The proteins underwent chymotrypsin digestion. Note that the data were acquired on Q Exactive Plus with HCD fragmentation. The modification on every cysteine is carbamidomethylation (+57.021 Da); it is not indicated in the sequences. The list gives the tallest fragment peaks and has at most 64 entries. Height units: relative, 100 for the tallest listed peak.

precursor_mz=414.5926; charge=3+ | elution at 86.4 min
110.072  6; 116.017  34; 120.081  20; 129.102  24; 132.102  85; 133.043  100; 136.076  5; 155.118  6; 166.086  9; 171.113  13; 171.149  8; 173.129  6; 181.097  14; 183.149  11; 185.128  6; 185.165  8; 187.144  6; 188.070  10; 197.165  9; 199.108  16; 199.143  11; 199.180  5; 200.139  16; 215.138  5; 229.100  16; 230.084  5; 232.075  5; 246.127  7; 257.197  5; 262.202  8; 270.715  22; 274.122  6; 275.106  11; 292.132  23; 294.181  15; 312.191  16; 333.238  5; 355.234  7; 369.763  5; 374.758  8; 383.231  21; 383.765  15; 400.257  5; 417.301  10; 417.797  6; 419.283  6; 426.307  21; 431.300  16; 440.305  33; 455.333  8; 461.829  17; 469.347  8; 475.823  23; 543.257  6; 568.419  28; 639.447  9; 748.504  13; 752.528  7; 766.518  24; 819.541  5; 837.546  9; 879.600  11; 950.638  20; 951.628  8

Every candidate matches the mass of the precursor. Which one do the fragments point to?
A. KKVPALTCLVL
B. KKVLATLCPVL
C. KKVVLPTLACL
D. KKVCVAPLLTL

C, peptide KKVVLPTLACL.

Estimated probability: 0.99
Peaks accounted for: 132.102 y1 +L, 292.132 y2 +C, 257.197 b2 +KK, 129.102 b2^2, 455.333 b4 +VV, 568.419 b5 +L, 333.238 b6^2 +P, 766.518 b7 +T, 383.765 b7^2, 879.600 b8 +L, 440.305 b8^2, 950.638 b9 +A, 475.823 b9^2, 274.122 y2-18, 748.504 b7-18, 374.758 b7-18^2, 431.300 b8-18^2, 294.181 LPT-18 internal, 312.191 LPT internal, 383.231 PTLA internal, 543.257 PTLAC internal, 133.043 imm(C(cam))